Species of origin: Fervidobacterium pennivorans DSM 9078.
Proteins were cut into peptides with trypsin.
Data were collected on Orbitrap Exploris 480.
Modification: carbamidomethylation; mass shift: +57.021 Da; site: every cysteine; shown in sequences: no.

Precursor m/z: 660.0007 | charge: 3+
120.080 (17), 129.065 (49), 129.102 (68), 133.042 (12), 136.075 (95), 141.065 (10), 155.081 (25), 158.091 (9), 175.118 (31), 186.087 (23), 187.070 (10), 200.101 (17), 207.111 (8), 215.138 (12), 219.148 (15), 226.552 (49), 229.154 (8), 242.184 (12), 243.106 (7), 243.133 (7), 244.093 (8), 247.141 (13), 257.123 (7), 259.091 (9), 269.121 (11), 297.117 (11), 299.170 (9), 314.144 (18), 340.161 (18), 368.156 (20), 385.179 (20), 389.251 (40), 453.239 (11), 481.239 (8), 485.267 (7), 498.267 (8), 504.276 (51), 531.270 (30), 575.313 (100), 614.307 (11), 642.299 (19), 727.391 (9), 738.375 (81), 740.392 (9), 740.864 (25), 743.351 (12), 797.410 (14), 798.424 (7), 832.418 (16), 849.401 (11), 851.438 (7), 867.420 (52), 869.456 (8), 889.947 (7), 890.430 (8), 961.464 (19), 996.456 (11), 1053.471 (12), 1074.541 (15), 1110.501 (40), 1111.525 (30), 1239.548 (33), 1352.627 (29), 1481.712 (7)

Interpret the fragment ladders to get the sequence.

Precursor record: m/z 660.0007 | charge 3+ | neutral mass 1976.980 Da.

From the C-terminus, the y series, with water plus one proton (19.018) as its origin:
y1 175.118: +156.100 = R
y3 389.251: +214.133 = possibly L/I + T (order not shown)
y4 504.276: +115.025 = D
y5 575.313: +71.037 = A
y6 738.375: +163.062 = Y
y7 867.420: +129.045 = E
y8 996.456: +129.036 = E
y9 1053.471: +57.015 = G
y10 1110.501: +57.030 = G
y11 1239.548: +129.047 = E
y12 1352.627: +113.079 = L/I
The gap from the last y ion to the whole peptide (MH+) is 625.36, which corresponds to a gap of unknown composition

b series (read from the N-terminus; start 1.007, a proton):
b? 129.065: +128.058 = possibly Q, or A + G (order not shown)
b? 200.101: +71.036 = A
b? 314.144: +114.043 = N
b? 385.179: +71.035 = A
b? 498.267: +113.088 = L/I

The complement of y 1352.627 lies 128.10 from b 498.267: K

That gives [gap 128.058]ANALKLEGGEEYAD[gap 214.133]R; these steps do not settle the rest. Each L may be isoleucine.

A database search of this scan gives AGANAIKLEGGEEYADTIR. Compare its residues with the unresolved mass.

AG accounts for the 128.058 gap (calc. 128.059).
TI accounts for the 214.133 gap (calc. 214.132).
The whole peptide comes to 1976.980 Da, against 1976.980 measured.

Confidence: high
Fragment assignments: 575.313 (y5), 136.075 (immonium Y), 738.375 (y6), 867.420 (y7), 504.276 (y4), 129.065 (b2), 389.251 (y3), 1110.501 (y10), 1239.548 (y11), 175.118 (y1), 1352.627 (y12), 740.864 (y13^2+), 186.087 (AN internal), 368.156 (b5-NH3), 385.179 (b5), 314.144 (b4), 200.101 (b3), 797.410 (y14^2+), 1053.471 (y9), 242.184 (IK internal), 215.138 (TI internal), 849.401 (y7-H2O), 297.117 (b4-NH3), 996.456 (y8), 187.070 (EG internal), 158.091 (y1-NH3), 259.091 (EE internal), 299.170 (NAI internal), 481.239 (b6-NH3), 498.267 (b6), 244.093 (EGG internal), 889.947 (y16^2+), 243.133 (LE internal), 257.123 (ANA internal), 243.106 (GAN internal)